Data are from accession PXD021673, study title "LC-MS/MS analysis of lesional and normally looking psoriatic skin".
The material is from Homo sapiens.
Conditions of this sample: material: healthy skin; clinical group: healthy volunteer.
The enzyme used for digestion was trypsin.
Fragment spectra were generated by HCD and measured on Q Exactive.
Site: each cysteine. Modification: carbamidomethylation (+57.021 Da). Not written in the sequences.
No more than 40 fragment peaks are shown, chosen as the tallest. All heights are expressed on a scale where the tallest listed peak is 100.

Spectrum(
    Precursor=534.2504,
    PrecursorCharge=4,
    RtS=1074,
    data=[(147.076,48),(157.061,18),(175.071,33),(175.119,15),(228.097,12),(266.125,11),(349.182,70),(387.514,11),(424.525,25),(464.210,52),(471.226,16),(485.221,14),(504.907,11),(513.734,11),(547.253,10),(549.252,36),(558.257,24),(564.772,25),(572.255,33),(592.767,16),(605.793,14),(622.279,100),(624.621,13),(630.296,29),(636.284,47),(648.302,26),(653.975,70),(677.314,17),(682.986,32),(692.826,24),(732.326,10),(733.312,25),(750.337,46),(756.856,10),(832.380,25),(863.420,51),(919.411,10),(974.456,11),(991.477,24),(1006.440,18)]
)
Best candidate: SSAGERHGSHHQLQSADSSR [almost certain, 99%]
Elemental formula: C83H132N34O33
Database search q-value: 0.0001
Protein match: Filaggrin (FLG, P20930)
Protein positions: 1999-2018
Protein's organism: Homo sapiens
Stretches of unproven order: G4-H10, S15-A16
Annotation: 147.076 (a_2) | 157.061 (b_2-H2O) | 175.071 (b_2) | 175.119 (y_1) | 228.097 (b_3-H2O) | 266.125 (internal HQ) | 349.182 (y_3) | 424.525 (b_12^3) | 464.210 (y_4) | 504.907 (b_14^3) | 564.772 (y_10^2) | 572.255 (b_11^2) | 622.279 (y_6) | 630.296 (y_17^3) | 636.284 (b_12^2) | 653.975 (y_18^3) | 682.986 (y_19^3) | 692.826 (b_13^2) | 732.326 (y_7-H2O) | 733.312 (y_7-NH3) | 750.337 (y_7) | 756.856 (b_14^2) | 863.420 (y_8) | 974.456 (y_9-NH3) | 991.477 (y_9) | 1006.440 (b_10)